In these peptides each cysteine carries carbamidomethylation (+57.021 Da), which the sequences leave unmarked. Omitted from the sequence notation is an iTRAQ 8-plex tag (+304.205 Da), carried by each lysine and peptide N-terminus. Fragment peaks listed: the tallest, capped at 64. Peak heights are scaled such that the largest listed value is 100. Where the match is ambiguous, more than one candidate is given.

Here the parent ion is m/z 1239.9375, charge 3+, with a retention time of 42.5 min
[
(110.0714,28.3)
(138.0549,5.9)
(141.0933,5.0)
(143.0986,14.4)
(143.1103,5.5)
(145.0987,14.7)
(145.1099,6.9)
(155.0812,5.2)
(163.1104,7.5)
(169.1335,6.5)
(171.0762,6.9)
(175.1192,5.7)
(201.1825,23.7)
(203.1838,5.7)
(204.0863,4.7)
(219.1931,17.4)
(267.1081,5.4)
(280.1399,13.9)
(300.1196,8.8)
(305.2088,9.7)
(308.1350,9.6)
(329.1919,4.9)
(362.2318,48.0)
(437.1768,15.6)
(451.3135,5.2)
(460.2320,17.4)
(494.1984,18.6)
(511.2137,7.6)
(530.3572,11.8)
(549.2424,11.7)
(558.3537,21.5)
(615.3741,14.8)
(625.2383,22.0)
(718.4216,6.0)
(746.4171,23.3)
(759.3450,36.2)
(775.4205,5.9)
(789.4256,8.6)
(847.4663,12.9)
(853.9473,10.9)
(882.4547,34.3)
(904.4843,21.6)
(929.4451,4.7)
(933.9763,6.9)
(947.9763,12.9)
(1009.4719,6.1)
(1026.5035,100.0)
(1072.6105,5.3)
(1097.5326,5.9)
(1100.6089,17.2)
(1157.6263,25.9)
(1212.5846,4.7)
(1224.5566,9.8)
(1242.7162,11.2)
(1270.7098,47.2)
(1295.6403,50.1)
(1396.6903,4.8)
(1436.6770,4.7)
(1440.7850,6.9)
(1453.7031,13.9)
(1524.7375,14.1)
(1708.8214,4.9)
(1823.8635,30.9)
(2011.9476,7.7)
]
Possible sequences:
- GPVGMTGPVGLP(ox)GHEGMP(ox)GEAGTP(ox)GVPGLP(ox)GEMGPR - 70%
- none of these - 30%
Measured neutral mass: 3716.791 Da
Fragment ions:
[
(110.0714,28.3) imm H
(138.0549,5.9) ?
(141.0933,5.0) ?
(143.0986,14.4) ?
(143.1103,5.5) ?
(145.0987,14.7) ?
(145.1099,6.9) ?
(155.0812,5.2) int GP
(163.1104,7.5) ?
(169.1335,6.5) ?
(171.0762,6.9) int P(ox)G
(175.1192,5.7) y1
(201.1825,23.7) ?
(203.1838,5.7) ?
(204.0863,4.7) ?
(219.1931,17.4) ?
(267.1081,5.4) int HE
(280.1399,13.9) ?
(300.1196,8.8) int P(ox)GE
(305.2088,9.7) ?
(308.1350,9.6) int P(ox)GH
(329.1919,4.9) y3
(362.2318,48.0) b1
(437.1768,15.6) int P(ox)GHE
(451.3135,5.2) ?
(460.2320,17.4) y4
(494.1984,18.6) int P(ox)GHEG
(511.2137,7.6) ?
(530.3572,11.8) a3
(549.2424,11.7) ?
(558.3537,21.5) b3
(615.3741,14.8) b4
(625.2383,22.0) int P(ox)GHEGM
(718.4216,6.0) a5
(746.4171,23.3) b5
(759.3450,36.2) y7
(775.4205,5.9) ?
(789.4256,8.6) b14²⁺
(847.4663,12.9) b6
(853.9473,10.9) b15²⁺
(882.4547,34.3) b16²⁺
(904.4843,21.6) b7
(929.4451,4.7) y9
(933.9763,6.9) ?
(947.9763,12.9) b17²⁺
(1009.4719,6.1) y10-NH3
(1026.5035,100.0) y10
(1072.6105,5.3) a9
(1097.5326,5.9) b20²⁺
(1100.6089,17.2) b9
(1157.6263,25.9) b10
(1212.5846,4.7) ?
(1224.5566,9.8) y25²⁺
(1242.7162,11.2) a11
(1270.7098,47.2) b11
(1295.6403,50.1) y13
(1396.6903,4.8) y14
(1436.6770,4.7) y15-NH3
(1440.7850,6.9) b13
(1453.7031,13.9) y15
(1524.7375,14.1) y16
(1708.8214,4.9) ?
(1823.8635,30.9) y19
(2011.9476,7.7) y21
]

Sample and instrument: Taxon: Penaeus vannamei. Shrimp (Penaeus vannamei) were injected with dsRNA against interferon regulatory factor (PvIRF) or control EGFP dsRNA, then infected with white spot syndrome virus 12 h later. Hepatopancreas was collected 12 h after infection, pooled into three subgroups per group, and profiled by iTRAQ quantitative proteomics. Conditions of this sample: material: hepatopancreas; treatment: white spot syndrome virus infection; time: 12 h post infection. The protease used was trypsin. MS instrument: Q Exactive HF.